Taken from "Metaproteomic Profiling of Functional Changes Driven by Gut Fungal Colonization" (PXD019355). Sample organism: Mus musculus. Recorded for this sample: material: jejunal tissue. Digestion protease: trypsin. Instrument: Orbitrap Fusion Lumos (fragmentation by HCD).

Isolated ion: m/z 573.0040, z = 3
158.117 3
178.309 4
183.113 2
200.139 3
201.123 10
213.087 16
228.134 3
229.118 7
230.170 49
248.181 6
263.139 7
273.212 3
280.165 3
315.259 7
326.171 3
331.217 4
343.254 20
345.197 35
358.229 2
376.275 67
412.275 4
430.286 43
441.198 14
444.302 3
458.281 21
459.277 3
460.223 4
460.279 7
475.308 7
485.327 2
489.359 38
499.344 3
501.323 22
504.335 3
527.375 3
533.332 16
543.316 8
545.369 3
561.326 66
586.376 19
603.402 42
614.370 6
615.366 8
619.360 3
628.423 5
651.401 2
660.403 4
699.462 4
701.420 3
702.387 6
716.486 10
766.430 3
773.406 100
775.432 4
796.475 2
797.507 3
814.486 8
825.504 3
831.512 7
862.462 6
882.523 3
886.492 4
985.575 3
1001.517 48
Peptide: none found